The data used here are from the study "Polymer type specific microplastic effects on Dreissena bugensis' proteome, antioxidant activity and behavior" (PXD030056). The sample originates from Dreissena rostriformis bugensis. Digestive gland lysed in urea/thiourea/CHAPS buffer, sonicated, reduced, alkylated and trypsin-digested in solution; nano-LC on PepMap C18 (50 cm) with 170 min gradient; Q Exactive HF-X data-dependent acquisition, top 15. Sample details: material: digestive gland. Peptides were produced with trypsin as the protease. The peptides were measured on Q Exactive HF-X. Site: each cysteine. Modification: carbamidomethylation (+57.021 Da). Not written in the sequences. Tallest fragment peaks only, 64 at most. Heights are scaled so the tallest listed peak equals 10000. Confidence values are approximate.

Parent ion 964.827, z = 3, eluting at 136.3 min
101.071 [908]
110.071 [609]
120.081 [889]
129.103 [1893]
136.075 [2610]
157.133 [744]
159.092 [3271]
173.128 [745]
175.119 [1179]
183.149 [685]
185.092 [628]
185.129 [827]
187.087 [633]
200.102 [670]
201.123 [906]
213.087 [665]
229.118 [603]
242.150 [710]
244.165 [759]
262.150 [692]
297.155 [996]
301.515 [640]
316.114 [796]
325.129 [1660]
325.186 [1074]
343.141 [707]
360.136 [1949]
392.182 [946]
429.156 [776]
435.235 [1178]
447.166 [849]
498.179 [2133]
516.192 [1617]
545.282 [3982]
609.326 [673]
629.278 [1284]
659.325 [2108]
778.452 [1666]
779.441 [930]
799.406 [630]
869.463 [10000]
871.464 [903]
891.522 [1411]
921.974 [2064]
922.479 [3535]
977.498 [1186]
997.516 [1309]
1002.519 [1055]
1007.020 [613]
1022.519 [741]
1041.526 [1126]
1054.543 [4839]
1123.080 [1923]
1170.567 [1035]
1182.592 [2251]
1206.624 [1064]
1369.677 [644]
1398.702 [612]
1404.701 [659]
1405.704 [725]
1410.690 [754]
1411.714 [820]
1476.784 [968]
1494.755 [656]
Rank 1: AIDKGPPVLAEDYLDIQGQPINPWSR [90%]
Mods: none | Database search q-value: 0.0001 | Observed mass: 2891.459 Da | Residues whose order the peaks leave open: A1-I2, D3-V8, A10-D12, P20-I21, P23-W24
Identified fragments: y1 (175.119), y2 (262.150), y4 (545.282), y5 (659.325), y7 (869.463), y7++ (435.235), y8 (997.516), y9 (1054.543), y10 (1182.592), y12 (1410.690), b2 (185.129), b8 (778.452), b9 (891.522), b12 (1206.624), b13 (1369.677), b15++ (799.406), a2 (157.133), internal ID-CO (201.123), internal ID (229.118), internal IQ (242.150), internal AED (316.114), internal PIN (325.186), internal DYL (392.182), imm(Q) (101.071), imm(Y) (136.075), imm(W) (159.092)